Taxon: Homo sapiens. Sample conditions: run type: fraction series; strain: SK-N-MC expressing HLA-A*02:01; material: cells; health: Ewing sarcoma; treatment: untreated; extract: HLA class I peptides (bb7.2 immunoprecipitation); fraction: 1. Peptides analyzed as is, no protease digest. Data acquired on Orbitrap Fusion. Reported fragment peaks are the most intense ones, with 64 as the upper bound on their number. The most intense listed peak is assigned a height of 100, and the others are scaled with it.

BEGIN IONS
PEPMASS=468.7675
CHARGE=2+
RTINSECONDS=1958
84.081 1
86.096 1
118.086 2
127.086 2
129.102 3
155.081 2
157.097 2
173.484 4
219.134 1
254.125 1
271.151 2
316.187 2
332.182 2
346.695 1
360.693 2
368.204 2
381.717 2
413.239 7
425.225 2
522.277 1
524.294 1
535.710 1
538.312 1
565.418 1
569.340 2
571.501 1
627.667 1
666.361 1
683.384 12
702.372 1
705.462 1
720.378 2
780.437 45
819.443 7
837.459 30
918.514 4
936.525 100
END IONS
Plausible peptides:
#1 VGPNRPPTV	99%
Chemical formula: C41H69N13O12; Precursor mass error: +1.7 ppm; Bonds covered: 8 of 8; Protein: Mediator of RNA polymerase II transcription subunit 13-like (MED13L, Q71F56); Protein's organism: Homo sapiens; Observed mass: 935.520 Da
What each peak is:
118.086: y1
127.086: internal GP-CO
129.102: a2
155.081: internal GP
157.097: b2
219.134: y2
271.151: internal NR
316.187: y3
368.204: internal PNR
381.717: y7-H2O^2
413.239: y4
425.225: internal GPNR
524.294: b5
569.340: y5
666.361: y6-NH3
683.384: y6
780.437: y7
819.443: b8
837.459: y8
936.525: precursor